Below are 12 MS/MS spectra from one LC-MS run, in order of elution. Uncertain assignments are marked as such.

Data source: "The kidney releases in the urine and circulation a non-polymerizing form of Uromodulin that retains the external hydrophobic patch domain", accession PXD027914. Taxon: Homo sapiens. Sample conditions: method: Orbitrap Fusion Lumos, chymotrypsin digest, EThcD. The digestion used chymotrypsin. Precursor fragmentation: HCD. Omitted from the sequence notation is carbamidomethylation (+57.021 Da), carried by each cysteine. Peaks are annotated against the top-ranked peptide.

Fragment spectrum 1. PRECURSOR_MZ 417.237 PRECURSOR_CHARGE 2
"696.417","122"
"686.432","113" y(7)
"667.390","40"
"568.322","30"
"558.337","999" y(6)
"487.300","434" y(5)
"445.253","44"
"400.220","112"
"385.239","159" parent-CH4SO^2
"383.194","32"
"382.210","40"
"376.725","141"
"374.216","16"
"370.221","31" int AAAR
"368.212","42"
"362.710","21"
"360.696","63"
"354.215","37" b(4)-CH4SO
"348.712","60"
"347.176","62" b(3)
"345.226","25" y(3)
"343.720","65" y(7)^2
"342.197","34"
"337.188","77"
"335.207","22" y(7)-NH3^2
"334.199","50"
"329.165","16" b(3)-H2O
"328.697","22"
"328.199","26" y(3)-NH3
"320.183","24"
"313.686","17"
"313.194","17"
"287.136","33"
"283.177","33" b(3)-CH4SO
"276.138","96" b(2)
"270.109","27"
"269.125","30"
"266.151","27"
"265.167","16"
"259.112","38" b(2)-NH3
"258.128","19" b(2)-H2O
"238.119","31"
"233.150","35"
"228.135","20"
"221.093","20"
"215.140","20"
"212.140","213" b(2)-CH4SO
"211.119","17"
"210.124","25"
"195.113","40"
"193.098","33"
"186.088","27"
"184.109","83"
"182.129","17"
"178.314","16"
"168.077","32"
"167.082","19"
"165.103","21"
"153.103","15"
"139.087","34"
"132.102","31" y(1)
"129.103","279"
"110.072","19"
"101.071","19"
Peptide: M(+15.99)KAAARGL
Estimated probability: 90%
Alternative assignments: none in contention
Matched intensity: 55% | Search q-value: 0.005 | Protein: Tripeptidyl-peptidase 1 (TPP1, O14773) | Position in protein: 345-352

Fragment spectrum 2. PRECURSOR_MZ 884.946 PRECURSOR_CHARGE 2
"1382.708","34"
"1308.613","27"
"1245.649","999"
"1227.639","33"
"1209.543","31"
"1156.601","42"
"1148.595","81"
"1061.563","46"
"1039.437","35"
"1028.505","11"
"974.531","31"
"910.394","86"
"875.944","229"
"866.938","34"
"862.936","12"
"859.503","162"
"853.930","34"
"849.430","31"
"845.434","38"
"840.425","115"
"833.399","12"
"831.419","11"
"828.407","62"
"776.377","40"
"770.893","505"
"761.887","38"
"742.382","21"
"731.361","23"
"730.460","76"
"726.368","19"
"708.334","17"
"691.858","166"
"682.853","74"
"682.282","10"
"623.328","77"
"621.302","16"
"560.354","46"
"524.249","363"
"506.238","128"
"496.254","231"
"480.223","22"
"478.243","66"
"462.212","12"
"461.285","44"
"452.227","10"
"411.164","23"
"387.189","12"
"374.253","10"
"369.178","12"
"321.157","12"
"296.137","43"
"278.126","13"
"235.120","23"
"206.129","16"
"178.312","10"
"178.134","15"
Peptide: unknown

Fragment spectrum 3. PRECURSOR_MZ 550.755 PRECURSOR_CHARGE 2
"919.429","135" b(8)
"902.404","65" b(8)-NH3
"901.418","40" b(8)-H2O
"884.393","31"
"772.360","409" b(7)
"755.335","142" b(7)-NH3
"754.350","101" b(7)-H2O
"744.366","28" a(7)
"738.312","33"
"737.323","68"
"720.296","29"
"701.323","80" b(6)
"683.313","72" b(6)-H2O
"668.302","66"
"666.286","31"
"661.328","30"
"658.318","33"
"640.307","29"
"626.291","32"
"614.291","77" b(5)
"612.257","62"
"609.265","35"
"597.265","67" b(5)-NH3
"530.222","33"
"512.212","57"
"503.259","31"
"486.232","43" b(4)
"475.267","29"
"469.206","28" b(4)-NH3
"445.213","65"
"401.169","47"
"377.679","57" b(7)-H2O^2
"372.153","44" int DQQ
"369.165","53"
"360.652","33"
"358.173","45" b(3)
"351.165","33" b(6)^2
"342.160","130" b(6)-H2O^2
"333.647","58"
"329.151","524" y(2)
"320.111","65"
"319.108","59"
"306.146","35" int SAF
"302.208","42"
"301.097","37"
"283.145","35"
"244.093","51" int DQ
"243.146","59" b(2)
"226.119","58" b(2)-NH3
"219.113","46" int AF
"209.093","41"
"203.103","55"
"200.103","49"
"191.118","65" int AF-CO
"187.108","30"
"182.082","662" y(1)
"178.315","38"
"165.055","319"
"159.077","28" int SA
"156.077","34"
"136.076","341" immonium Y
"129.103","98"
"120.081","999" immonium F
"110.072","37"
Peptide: NKDQQSAFY
Estimated probability: 98%
Alternative assignments: none in contention
Matched intensity: 71% | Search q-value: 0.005 | Protein: Immunoglobulin G-binding protein A (spa, P38507) | Position in protein: 101-109

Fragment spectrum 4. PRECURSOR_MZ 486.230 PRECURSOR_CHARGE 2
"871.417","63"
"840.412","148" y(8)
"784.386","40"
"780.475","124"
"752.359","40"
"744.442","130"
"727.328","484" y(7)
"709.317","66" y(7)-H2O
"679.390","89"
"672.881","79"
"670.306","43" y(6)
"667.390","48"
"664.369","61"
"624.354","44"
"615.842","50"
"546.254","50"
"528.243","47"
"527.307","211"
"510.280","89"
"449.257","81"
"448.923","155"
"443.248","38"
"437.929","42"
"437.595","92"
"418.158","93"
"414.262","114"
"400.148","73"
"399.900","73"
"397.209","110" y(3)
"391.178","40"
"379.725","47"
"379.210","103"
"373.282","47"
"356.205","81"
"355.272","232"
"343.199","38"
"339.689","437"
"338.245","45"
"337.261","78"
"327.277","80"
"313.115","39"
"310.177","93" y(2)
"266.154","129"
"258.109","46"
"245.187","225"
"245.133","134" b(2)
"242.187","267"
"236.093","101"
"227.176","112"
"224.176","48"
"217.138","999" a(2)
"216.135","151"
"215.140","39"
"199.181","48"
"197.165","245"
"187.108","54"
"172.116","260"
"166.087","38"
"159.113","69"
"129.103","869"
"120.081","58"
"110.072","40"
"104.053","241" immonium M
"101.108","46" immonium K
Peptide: MLGGTDSKY
Estimated probability: 95%
Alternative assignments: none in contention
Matched intensity: 28% | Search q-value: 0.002 | Protein: Cathepsin D (CTSD, P07339) | Position in protein: 246-254

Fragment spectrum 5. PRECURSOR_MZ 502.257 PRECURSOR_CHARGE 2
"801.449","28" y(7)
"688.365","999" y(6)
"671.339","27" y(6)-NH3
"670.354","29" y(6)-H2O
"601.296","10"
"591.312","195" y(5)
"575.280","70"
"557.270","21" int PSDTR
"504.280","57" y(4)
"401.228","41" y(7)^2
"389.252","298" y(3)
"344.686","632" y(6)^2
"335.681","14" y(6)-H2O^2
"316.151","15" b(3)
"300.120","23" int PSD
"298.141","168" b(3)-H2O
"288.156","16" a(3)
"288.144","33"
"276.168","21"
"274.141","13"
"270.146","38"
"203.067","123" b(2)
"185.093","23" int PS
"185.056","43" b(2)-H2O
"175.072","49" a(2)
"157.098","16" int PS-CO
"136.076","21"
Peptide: DSLPSDTRL
Estimated probability: 98%
Alternative assignments: none in contention
Matched intensity: 93% | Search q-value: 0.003 | Protein: Plasma protease C1 inhibitor (SERPING1, P05155) | Position in protein: 279-287

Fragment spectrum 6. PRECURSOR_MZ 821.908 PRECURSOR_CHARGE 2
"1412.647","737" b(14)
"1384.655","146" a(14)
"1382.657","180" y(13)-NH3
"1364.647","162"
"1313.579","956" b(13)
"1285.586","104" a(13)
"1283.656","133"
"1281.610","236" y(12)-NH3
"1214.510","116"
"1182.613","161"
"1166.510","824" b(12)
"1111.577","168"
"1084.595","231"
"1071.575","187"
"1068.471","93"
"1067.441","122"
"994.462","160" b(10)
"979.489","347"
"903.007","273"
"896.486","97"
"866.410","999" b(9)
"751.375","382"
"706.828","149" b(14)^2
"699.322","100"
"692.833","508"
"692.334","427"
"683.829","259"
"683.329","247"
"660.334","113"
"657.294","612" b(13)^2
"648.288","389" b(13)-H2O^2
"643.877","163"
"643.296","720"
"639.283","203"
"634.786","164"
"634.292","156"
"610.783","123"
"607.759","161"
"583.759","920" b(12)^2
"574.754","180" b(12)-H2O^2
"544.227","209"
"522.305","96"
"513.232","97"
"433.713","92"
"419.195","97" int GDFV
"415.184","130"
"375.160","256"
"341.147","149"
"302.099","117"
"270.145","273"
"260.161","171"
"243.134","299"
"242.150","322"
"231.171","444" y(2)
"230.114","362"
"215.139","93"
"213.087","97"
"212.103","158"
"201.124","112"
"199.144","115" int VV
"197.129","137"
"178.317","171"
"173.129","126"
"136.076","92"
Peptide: VGSTPHGTEQGDFVVL
Estimated probability: 90%
Alternative assignments: none in contention
Matched intensity: 44% | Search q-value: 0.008 | Protein: Hexokinase-3 (HK3, P52790) | Position in protein: 79-94

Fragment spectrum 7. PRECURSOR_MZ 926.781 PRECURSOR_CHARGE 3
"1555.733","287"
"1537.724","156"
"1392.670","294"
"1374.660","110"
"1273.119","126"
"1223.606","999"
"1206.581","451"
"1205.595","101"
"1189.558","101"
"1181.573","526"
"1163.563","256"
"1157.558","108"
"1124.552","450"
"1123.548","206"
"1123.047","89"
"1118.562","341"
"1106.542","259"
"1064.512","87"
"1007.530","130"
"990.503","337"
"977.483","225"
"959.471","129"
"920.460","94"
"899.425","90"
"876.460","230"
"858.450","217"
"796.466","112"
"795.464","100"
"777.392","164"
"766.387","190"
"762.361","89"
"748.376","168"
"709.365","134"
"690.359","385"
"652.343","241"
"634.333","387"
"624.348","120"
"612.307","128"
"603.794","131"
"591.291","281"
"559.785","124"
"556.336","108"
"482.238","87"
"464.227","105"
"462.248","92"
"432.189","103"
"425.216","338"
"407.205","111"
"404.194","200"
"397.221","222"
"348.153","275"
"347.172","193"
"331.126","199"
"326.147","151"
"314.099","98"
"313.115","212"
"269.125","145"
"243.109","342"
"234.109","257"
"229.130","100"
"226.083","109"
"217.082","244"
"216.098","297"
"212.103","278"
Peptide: no peptide assigned

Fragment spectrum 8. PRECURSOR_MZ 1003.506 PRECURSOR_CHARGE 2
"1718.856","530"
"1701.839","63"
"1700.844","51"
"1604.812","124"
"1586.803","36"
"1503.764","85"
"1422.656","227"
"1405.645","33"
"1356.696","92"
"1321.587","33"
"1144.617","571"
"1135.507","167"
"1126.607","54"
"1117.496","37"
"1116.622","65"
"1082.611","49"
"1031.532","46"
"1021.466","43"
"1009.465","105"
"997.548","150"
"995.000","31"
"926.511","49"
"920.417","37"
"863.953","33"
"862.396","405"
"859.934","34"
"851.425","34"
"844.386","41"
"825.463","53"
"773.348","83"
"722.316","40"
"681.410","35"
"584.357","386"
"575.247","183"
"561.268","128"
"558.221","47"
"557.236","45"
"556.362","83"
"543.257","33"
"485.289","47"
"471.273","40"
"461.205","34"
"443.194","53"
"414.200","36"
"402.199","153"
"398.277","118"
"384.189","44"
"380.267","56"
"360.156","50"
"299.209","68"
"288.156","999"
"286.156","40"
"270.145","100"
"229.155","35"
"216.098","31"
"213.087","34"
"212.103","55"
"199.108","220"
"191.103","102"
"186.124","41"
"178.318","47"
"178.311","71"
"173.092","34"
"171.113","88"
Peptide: unassigned

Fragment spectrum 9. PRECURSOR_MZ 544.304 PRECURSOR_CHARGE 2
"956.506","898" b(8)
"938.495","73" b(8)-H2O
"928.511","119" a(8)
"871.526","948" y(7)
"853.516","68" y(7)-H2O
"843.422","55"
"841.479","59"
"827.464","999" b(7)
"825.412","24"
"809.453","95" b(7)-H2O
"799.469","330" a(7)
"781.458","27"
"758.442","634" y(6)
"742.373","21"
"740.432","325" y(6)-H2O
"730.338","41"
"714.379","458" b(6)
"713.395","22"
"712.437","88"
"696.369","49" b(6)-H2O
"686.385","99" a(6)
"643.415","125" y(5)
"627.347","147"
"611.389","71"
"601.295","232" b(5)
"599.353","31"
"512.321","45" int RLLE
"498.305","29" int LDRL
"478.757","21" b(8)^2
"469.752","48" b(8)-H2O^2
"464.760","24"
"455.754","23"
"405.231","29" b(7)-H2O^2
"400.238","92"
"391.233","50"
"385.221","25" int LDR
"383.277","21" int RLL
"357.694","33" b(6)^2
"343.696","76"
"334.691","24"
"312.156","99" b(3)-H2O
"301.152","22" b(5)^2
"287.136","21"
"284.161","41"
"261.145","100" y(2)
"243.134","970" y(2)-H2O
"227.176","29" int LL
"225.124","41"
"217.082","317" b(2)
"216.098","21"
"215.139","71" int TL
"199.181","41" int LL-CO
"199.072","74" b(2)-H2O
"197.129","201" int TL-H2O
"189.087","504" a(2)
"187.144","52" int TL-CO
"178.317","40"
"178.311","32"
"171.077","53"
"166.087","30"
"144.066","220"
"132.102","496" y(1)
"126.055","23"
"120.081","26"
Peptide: DTLDRLLEL
Estimated probability: 98%
Alternative assignments: none in contention
Matched intensity: 86% | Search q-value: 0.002 | Protein: Vasorin (VASN, Q6EMK4) | Position in protein: 145-153

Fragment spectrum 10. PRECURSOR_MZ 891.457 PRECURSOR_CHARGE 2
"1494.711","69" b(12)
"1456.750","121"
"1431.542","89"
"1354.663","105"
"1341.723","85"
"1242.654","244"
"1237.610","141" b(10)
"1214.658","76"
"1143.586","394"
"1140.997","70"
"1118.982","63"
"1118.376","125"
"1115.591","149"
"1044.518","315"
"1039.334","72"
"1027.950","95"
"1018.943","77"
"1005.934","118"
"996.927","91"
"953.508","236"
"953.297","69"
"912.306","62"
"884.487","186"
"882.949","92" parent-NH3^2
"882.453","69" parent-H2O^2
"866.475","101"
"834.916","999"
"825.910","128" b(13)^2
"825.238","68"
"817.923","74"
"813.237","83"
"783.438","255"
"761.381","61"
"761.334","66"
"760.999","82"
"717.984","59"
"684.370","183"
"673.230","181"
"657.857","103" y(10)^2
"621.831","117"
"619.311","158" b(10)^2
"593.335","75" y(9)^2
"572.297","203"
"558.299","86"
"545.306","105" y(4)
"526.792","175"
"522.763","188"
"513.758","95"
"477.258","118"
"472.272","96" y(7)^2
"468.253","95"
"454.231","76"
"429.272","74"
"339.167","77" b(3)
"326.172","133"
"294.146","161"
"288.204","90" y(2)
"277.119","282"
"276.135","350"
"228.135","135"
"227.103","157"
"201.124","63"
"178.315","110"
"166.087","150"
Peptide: (-17.03)-QVQEELERLEQERL
Estimated probability: 90%
Alternative assignments: none in contention
Matched intensity: 13% | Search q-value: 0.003 | Protein: Solute carrier family 12 member 1 (SLC12A1, Q13621) | Position in protein: 826-839

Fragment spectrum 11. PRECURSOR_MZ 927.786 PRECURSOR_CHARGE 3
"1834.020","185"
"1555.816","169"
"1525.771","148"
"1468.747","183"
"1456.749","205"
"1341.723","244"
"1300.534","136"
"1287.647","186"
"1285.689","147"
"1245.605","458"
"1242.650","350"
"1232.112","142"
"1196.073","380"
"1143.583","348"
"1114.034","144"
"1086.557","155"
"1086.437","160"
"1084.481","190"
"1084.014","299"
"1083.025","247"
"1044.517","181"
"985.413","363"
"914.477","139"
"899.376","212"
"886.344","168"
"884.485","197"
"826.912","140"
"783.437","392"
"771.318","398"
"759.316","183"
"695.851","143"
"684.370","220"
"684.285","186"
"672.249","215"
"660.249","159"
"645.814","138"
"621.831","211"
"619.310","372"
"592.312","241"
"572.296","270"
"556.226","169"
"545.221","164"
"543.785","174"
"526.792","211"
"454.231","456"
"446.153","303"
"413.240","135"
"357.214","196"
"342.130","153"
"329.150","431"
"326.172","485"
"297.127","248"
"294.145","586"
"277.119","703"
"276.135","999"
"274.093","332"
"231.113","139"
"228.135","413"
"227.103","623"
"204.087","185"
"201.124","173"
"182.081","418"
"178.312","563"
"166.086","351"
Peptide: no peptide assigned

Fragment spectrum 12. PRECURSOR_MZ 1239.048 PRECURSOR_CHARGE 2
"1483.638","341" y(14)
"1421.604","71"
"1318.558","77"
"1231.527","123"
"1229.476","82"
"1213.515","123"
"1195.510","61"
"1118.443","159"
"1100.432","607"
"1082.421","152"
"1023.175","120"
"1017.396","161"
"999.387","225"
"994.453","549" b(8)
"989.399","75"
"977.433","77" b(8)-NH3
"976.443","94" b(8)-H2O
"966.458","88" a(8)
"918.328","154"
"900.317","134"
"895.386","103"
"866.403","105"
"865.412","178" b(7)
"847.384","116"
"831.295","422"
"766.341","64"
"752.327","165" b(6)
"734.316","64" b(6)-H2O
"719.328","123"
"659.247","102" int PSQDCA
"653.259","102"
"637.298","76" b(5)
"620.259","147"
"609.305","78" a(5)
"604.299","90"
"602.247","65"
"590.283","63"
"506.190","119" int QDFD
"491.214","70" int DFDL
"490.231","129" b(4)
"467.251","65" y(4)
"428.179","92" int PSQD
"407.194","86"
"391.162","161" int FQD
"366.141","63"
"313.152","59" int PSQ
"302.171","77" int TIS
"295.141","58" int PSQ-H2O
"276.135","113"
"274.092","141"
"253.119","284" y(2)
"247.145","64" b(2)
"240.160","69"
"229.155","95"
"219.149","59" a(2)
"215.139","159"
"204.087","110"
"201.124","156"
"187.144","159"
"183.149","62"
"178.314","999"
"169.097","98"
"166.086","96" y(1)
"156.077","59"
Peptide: VFQDFDLEPSQDCAGDSVTISF
Estimated probability: 90%
Alternative assignments: none in contention
Matched intensity: 34% | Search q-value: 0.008 | Protein: Complement C1r subcomponent-like protein (C1RL, Q9NZP8) | Position in protein: 82-103